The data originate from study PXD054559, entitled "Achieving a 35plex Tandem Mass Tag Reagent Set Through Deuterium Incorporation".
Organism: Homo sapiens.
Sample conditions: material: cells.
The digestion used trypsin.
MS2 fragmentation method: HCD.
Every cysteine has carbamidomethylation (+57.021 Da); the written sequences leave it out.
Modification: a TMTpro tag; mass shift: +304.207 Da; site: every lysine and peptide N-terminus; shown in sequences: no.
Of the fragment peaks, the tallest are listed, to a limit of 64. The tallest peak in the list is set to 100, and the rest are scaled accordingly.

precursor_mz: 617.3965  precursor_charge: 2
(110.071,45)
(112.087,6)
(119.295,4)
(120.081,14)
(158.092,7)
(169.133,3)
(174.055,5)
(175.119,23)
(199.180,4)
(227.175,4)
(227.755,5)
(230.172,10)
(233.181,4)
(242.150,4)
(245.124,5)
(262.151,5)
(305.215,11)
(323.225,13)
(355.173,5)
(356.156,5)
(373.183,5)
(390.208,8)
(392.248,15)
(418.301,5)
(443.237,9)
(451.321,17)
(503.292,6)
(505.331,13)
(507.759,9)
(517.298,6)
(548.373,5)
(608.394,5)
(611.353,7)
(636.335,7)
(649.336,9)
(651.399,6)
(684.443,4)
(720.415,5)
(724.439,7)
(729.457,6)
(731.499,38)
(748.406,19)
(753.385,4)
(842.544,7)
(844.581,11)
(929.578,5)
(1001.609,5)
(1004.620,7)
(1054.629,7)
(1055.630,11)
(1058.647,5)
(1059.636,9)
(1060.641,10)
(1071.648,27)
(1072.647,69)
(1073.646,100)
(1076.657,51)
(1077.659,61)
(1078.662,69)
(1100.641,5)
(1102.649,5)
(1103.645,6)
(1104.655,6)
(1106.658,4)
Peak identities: 175.12: y1+ +R | 262.15: y2+ +S | 390.21: y3+ +Q | 503.29: y4+ +I | 729.46: y6+ +LL | 842.54: y7+ +L | 392.25: b1+ +S | 505.33: b2+ +L | 731.50: b4+ +LL | 844.58: b5+ +I | 158.09: y1-NH3+ | 245.12: y2-NH3+ | 373.18: y3-NH3+ | 608.39: precursor-H2O++ | 112.09: immonium R-NH3 | 305.22: cleaved tag
Likeliest peptide: SLLLIQSR
Conf.: confident
Modified residues: only the fixed ones
Elemental formula: C49[13C]7H101N13[15N]2O15
Precursor error: +0.6 ppm
Explained intensity: 19%
Backbone bonds with an ion: 6 of 7
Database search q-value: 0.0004
Protein match: Protein phosphatase EYA3 (EYA3, Q99504)
Taxon: Homo sapiens
Residues the ladder does not order: none